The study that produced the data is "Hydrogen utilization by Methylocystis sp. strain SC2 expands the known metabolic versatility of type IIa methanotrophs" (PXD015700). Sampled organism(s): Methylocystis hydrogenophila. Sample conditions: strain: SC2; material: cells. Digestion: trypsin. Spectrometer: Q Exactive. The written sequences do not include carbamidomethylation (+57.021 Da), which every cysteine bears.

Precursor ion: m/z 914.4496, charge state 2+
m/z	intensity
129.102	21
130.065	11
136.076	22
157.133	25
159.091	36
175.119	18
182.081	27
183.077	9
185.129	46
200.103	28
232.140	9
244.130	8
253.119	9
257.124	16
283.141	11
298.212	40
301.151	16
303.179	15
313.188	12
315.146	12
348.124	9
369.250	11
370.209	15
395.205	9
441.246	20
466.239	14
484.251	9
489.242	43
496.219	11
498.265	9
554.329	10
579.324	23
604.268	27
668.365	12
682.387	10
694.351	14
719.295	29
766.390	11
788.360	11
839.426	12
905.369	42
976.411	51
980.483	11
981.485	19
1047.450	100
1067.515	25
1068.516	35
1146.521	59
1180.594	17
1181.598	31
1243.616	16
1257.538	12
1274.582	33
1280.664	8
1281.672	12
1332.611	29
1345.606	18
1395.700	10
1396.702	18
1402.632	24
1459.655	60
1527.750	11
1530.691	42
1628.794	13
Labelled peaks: 157.133 = a2 | 159.091 = imm W | 175.119 = y1 | 185.129 = b2 | 232.140 = y2 | 257.124 = internal GAQ | 298.212 = b3 | 303.179 = y3 | 369.250 = b4 | 370.209 = internal AQVA | 489.242 = y5 | 554.329 = b7 | 604.268 = y6 | 682.387 = b8 | 719.295 = y7 | 905.369 = y8 | 976.411 = y9 | 1047.450 = y10 | 1146.521 = y11 | 1257.538 = y12-NH3 | 1274.582 = y12 | 1345.606 = y13 | 1402.632 = y14 | 1459.655 = y15 | 1530.691 = y16
Putative peptide: ALIAGGAQVAAWDDGEAGR (0.99)
Theoretical neutral mass: 1826.8911 Da
Matched intensity: 57%
Cleavages seen: 16 of 18
Source protein: UDP-N-acetylmuramoylalanine--D-glutamate ligase (murD, A0ABX6EP50)
Residues: 27-45
Order not shown by the fragments: A1-L2, G15-E16
Probably mixed in: AQTMDVLSSQANLAGYR, 2+, precursor 912.95. Ions: 200.103 = b2 | 301.151 = b3 | 395.205 = y3 | 466.239 = y4 | 579.324 = y5